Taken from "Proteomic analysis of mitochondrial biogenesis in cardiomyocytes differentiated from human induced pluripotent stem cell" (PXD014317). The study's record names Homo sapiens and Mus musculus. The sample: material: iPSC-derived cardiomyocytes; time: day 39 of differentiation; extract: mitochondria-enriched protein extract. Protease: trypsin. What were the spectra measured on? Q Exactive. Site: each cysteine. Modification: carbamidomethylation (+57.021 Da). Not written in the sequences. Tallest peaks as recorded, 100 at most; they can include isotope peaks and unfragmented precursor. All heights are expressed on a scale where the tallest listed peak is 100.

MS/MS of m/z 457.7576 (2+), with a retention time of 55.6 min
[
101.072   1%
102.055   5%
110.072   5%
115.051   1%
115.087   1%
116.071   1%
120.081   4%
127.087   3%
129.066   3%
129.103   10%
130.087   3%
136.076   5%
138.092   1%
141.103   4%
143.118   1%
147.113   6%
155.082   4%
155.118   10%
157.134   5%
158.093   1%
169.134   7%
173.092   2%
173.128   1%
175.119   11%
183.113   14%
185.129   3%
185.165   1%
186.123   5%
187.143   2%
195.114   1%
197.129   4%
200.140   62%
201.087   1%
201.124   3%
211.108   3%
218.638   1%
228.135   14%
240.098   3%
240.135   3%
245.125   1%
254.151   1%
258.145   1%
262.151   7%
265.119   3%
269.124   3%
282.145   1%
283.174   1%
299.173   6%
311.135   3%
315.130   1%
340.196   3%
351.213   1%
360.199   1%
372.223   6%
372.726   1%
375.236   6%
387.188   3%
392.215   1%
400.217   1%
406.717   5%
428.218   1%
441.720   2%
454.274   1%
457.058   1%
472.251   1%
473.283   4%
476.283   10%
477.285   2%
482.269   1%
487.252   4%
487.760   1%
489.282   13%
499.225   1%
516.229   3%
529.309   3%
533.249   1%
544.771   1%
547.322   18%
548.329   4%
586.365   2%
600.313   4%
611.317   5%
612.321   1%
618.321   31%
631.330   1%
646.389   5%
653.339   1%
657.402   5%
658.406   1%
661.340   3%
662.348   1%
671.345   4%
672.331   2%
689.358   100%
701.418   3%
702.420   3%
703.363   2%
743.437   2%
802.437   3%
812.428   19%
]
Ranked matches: {"GGGPVATLSR": "strong"}
PTMs: none | Calculated mass: 913.4981 Da | Precursor mass error: +2.8 ppm | Share of listed intensity explained: 15% | Backbone bonds with an ion: 8 of 9 | Source protein: Splicing regulator ARVCF (ARVCF, O00192) | Protein positions: 171-180 | Species: Homo sapiens | Order taken from the database: none
Fragment assignments:
175.119 y1 +R
262.151 y2 +S
375.236 y3 +L
476.283 y4 +T
547.322 y5 +A
646.389 y6 +V
743.437 y7 +P
372.223 y7++
115.051 b2 +GG
269.124 b4 +GP
158.093 y1-NH3
245.125 y2-NH3
529.309 y5-H2O
372.726 y7++ iso1
477.285 y4 iso1
548.329 y5 iso1